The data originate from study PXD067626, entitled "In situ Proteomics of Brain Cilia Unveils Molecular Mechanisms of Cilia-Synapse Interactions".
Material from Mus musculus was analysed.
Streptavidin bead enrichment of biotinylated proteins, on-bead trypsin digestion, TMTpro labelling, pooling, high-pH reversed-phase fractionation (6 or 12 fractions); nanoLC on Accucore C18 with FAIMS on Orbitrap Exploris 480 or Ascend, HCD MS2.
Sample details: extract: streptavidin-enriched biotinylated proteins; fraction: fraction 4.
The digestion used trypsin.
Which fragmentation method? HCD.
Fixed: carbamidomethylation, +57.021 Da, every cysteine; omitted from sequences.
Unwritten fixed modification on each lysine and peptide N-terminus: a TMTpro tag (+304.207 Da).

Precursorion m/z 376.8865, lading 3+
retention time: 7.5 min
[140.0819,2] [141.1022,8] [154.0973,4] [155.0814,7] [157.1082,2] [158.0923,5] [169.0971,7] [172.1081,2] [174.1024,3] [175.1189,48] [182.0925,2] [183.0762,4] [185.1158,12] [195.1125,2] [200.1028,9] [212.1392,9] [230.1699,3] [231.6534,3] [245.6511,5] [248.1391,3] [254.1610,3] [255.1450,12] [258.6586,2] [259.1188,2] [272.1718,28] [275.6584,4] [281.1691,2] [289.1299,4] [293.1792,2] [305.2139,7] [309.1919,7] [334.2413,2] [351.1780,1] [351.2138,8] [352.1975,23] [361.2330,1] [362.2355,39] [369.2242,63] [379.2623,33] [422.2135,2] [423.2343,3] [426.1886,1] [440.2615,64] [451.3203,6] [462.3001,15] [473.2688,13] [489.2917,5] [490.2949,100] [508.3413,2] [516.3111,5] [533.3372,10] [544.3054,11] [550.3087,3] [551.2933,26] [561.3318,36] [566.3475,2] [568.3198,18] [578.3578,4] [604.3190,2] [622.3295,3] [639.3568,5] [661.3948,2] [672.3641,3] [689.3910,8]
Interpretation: GQAQAPPR
ID confidence: 99%
Not ruled out: none
Chemical formula: C42[13C]7H82N14[15N]2O14 | Monoisotopic mass: 1127.6372 Da | Bond coverage: 7 of 7 | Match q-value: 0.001 | Source protein: Myelin-associated glycoprotein (Mag, P20917) | Location: 478-485 | Measured neutral mass: 1127.638 Da | Order not fixed by the main ion series: none
Peaks accounted for:
  141.1022 internal AP-CO
  157.1082 y(1)-H2O
  158.0923 y(1)-NH3
  169.0971 internal AP
  172.1081 internal QA-CO
  175.1189 y(1)
  185.1158 y(3)++
  195.1125 internal PP
  200.1028 internal QA
  254.1610 y(2)-H2O
  255.1450 y(2)-NH3
  272.1718 y(2)
  305.2139 intact tag
  334.2413 a(1)
  351.2138 y(3)-H2O
  352.1975 y(3)-NH3
  362.2355 b(1)
  369.2242 y(3)
  423.2343 y(4)-NH3
  440.2615 y(4)
  462.3001 a(2)
  473.2688 b(2)-NH3
  490.2949 b(2)
  533.3372 a(3)
  544.3054 b(3)-NH3
  551.2933 y(5)-NH3
  561.3318 b(3)
  568.3198 y(5)
  622.3295 y(6)-NH3
  639.3568 y(6)
  661.3948 a(4)
  672.3641 b(4)-NH3
  689.3910 b(4)